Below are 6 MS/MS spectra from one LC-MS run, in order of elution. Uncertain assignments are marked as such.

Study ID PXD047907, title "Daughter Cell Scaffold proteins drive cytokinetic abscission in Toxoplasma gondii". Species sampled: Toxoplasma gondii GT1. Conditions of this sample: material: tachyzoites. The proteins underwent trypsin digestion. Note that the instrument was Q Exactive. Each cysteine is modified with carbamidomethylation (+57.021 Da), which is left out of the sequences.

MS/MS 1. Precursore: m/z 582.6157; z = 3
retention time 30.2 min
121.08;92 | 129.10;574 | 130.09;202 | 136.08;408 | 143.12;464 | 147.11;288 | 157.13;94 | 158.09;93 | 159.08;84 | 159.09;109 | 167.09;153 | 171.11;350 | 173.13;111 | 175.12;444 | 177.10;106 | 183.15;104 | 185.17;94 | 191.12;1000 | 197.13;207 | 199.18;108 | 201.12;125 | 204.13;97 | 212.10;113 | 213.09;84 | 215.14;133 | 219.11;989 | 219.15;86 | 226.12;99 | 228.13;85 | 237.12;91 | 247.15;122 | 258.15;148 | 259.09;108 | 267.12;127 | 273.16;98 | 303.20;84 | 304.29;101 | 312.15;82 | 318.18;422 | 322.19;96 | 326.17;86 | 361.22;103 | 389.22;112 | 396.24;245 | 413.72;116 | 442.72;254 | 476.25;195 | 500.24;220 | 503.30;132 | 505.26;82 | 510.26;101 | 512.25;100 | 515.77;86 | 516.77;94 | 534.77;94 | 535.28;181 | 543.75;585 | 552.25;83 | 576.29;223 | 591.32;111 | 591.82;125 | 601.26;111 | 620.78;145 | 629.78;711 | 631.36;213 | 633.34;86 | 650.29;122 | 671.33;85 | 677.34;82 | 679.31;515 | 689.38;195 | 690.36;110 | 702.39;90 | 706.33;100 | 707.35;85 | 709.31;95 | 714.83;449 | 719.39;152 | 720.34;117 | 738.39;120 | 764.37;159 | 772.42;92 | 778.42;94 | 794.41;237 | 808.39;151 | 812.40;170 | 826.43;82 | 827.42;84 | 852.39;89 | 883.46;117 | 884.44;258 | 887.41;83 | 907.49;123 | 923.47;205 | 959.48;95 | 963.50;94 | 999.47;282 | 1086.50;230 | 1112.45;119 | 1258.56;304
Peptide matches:
  RNGQAEGSGGREAASGGGK - outside chance
Peak assignments: {"129.10": "y1-H2O", "714.83": "b15^2", "318.18": "y4", "147.11": "y1", "130.09": "y1-NH3", "476.25": "y6", "204.13": "y2"}

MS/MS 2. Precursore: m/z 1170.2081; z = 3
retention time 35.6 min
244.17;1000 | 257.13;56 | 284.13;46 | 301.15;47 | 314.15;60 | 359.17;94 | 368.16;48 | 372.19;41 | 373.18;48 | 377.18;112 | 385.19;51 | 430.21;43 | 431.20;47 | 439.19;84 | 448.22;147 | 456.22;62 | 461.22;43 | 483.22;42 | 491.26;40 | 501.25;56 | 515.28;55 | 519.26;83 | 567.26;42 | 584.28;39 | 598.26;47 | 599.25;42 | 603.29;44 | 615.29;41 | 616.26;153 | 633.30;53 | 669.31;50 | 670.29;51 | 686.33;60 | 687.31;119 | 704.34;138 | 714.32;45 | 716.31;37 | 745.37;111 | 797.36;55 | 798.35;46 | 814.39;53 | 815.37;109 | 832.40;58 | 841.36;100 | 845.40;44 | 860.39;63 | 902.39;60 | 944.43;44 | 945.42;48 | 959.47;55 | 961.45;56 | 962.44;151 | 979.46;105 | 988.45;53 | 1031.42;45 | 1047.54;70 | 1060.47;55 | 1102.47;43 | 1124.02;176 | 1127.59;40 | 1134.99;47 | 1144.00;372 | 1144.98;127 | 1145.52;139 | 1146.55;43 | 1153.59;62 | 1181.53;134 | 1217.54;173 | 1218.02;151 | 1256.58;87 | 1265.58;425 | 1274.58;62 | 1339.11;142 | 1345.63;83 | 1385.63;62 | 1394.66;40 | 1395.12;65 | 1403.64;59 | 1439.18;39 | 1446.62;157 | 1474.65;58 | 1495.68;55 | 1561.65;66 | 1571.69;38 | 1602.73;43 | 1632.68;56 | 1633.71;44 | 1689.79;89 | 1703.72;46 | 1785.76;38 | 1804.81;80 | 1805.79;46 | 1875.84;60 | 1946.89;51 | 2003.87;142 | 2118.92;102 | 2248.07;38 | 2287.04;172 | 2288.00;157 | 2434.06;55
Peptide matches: not identified

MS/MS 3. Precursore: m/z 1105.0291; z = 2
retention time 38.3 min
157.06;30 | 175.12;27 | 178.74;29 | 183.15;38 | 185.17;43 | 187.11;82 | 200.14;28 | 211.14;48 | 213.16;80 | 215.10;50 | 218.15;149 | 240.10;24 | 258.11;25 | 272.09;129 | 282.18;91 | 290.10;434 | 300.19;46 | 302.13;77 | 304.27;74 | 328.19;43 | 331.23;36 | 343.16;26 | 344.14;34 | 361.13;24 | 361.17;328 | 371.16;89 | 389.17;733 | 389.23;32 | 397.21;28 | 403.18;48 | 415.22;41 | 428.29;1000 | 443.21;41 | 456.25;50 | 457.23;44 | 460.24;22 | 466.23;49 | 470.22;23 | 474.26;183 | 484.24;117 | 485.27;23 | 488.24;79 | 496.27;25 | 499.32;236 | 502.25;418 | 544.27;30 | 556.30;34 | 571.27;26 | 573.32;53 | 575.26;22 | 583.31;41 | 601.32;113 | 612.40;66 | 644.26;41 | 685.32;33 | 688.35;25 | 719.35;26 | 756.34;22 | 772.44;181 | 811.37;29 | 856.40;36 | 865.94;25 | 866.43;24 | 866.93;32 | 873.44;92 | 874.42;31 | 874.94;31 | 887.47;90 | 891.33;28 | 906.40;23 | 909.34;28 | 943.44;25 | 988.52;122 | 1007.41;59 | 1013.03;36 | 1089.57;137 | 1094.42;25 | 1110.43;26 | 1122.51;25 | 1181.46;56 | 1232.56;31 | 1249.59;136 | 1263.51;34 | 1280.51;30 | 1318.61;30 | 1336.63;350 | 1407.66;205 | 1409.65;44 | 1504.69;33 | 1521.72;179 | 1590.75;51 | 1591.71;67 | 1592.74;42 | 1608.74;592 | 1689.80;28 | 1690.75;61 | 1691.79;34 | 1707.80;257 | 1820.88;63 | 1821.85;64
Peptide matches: no confident match

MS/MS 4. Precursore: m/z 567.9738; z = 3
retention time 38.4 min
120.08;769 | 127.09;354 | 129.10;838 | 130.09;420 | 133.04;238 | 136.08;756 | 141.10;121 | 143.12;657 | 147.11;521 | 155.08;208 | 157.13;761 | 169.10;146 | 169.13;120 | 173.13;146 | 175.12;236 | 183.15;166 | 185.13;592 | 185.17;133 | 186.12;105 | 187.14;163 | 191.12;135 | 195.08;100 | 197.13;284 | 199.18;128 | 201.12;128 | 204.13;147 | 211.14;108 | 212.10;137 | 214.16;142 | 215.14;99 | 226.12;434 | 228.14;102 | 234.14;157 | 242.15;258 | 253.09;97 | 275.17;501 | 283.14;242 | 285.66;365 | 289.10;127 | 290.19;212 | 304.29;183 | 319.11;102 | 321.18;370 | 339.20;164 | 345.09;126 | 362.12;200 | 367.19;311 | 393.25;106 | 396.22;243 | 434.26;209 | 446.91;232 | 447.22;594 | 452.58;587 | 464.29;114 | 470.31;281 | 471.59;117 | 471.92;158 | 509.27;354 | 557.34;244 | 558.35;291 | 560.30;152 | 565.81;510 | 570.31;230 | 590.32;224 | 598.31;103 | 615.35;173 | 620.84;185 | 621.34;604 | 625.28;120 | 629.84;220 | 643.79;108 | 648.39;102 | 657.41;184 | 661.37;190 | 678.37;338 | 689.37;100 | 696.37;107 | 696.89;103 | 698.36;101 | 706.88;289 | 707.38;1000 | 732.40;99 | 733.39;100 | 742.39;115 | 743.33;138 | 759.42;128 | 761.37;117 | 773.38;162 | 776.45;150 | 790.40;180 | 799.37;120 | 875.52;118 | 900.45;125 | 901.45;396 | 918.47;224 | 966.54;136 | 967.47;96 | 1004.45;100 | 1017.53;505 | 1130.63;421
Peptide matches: unassigned

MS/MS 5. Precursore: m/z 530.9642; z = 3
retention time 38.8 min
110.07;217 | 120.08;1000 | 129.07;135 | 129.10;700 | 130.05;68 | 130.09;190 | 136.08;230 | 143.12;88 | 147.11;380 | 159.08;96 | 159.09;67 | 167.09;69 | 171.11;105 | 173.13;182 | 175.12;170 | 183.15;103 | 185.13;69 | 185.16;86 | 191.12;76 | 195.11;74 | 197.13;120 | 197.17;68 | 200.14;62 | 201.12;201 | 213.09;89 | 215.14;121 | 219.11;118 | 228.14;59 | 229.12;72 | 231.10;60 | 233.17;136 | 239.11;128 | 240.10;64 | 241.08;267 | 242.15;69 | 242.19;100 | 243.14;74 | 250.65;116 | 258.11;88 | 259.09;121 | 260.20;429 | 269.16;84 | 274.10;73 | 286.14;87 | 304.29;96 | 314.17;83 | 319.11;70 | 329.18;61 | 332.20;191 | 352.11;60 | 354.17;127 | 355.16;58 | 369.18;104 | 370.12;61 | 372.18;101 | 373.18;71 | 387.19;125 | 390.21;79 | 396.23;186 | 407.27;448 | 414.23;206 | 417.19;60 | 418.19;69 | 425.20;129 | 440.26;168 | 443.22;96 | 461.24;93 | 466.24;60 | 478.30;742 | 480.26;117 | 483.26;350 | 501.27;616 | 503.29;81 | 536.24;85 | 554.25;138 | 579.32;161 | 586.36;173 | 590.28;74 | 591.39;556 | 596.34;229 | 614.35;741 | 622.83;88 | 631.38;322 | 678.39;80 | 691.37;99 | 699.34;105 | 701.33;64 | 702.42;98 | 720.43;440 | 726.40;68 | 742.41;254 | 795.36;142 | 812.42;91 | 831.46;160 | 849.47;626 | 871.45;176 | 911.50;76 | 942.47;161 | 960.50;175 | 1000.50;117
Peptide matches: unknown

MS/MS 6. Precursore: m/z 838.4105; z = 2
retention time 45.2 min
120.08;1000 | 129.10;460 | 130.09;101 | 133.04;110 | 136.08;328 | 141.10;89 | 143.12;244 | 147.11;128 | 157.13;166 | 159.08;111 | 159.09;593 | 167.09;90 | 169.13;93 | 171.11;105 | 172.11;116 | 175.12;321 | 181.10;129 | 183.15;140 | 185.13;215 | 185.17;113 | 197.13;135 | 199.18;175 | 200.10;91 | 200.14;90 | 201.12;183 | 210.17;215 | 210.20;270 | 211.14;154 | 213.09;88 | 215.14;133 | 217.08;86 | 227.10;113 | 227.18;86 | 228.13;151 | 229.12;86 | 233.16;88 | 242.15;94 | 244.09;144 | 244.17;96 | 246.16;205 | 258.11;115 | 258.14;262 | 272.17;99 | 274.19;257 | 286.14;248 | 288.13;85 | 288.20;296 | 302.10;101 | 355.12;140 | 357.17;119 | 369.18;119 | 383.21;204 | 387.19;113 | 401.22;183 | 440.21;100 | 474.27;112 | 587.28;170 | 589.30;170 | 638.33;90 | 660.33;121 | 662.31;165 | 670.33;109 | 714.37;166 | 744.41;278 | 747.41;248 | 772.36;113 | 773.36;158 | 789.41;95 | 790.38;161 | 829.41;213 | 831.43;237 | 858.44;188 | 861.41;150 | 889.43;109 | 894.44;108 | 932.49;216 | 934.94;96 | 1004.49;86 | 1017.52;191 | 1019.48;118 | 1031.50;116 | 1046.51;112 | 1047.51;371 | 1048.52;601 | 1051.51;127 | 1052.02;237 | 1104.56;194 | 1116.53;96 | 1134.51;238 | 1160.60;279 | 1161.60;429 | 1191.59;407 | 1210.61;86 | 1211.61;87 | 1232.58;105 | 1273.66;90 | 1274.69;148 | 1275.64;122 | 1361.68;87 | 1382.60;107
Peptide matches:
  QADGLSSSVWLEDLR - favoured
Peak assignments: {"159.09": "W immonium", "1191.59": "y10", "175.12": "y1", "288.20": "y2", "831.43": "y6", "829.41": "p-H2O^2", "1104.56": "y9", "1017.52": "y8", "355.12": "b4-NH3", "172.11": "a2", "200.10": "b2", "1361.68": "y12"}